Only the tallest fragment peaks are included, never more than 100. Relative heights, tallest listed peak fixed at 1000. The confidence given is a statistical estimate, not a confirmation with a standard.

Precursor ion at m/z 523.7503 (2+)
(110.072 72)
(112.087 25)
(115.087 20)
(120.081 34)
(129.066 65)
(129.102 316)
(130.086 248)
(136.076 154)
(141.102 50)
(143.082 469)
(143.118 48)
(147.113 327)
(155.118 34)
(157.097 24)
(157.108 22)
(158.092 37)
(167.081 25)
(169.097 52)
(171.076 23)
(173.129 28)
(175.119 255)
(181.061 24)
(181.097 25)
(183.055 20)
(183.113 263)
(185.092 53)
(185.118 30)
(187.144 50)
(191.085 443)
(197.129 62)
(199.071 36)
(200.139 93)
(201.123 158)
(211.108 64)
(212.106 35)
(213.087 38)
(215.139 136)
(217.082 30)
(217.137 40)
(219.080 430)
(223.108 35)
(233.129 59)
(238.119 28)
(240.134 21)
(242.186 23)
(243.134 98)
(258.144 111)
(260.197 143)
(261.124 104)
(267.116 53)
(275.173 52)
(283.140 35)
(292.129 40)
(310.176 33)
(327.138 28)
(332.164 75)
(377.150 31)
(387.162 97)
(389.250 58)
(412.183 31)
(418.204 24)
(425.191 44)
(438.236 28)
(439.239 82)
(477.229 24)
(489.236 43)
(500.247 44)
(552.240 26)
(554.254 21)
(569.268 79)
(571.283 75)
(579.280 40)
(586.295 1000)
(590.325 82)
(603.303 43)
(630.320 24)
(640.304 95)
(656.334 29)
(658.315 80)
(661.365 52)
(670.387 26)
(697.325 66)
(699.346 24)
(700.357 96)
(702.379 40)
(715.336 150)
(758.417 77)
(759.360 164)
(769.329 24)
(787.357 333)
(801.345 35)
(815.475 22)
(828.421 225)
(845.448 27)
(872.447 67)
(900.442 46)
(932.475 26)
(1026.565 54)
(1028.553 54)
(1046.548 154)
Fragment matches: 175.119 [y1 +R], 418.204 [y3 +NE], 586.295 [y5 +PA], 715.336 [y6 +E], 828.421 [y7 +L], 219.080 [b2 +SM], 332.164 [b3 +L], 157.108 [y1-H2O], 158.092 [y1-NH3], 569.268 [y5-NH3], 697.325 [y6-H2O], 191.085 [a2], 283.140 [int. PAN], 412.183 [int. EPAN], 112.087 [imm. R-NH3]
First choice: SMLEPANER (confidence 99%)
Modifications: none
Theoretical neutral mass: 1045.4862 Da
Residues whose order the peaks leave open: S1-M2, P5-A6, N7-E8

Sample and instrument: Species in the dataset: Spodoptera frugiperda and Trichoplusia ni. The peptides come from proteins digested with trypsin. The software merged each recognised isotope cluster into one peak at charge 1.